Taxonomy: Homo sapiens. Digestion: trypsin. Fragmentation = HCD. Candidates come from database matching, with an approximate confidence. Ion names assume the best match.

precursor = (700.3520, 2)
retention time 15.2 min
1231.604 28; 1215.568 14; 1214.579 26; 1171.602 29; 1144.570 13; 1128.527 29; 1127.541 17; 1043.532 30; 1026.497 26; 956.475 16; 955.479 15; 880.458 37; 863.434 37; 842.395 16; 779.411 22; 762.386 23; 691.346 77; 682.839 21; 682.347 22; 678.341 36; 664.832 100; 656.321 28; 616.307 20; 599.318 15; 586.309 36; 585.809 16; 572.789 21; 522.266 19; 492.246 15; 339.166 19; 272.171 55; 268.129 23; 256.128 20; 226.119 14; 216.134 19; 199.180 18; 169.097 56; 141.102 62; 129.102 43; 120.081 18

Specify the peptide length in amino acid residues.
The peptide has 12 residues.

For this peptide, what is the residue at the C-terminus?
R = arginine.

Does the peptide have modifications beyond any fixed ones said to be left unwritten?
Nope.

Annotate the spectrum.
- y2 +PR, 272.171
- y6, 779.411
- y7 +T, 880.458
- y8 +Y, 1043.532
- y8²⁺, 522.266
- y9 +T, 1144.570
- y9²⁺, 572.789
- y10 +S, 1231.604
- y10²⁺, 616.307
- y11²⁺ +P, 664.832
- b2 +AP, 169.097
- b3 +S, 256.128
- b10, 1128.527
- y5-NH3, 599.318
- y6-NH3, 762.386
- y7-NH3, 863.434
- y8-NH3, 1026.497
- y9-NH3, 1127.541
- y10-NH3, 1214.579
- y11-NH3²⁺, 656.321
- b4-H2O, 339.166
- a2, 141.102
- precursor-H2O²⁺, 691.346

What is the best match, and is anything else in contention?
APSTYTYTSRPR, 99%

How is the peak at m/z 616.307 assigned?
m/z 616.307, ion y10²⁺, the last 10 residues (STYTYTSRPR), charge 2+.

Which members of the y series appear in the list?
y2, y6, y7, y8, y9, y10 and y11.

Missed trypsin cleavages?
There are none.

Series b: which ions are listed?
b2, b3 and b10.